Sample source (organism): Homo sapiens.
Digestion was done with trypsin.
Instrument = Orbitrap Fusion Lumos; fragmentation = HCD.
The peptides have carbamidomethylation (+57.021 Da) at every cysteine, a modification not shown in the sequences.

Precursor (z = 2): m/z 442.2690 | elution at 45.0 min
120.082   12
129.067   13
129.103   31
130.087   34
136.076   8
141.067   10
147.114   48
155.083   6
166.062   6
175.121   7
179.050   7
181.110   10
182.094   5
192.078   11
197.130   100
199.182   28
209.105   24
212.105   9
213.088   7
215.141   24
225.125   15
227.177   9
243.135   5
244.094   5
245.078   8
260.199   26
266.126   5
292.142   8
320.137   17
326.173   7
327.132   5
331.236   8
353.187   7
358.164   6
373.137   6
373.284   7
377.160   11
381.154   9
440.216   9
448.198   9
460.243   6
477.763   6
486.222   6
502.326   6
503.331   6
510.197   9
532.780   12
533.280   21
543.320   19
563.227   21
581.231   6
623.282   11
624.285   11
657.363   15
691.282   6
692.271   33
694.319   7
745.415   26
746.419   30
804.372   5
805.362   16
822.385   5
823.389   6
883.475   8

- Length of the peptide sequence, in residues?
  Length: 8 residues.

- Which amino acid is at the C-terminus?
  That is lysine (K).

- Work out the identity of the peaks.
  129.103	y1-H2O
130.087	y1-NH3
147.114	y1
199.182	a2
227.177	b2
331.236	y3
543.320	y5
657.363	y6

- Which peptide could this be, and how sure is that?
  LLNPN[Deamidated]IAK
Confidence: probable

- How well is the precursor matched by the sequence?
  Calculation gives m/z 442.2660, hence an error of +6.8 ppm.

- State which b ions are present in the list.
  b2.

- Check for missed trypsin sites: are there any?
  None were missed.

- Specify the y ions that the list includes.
  y1, y3, y5 and y6.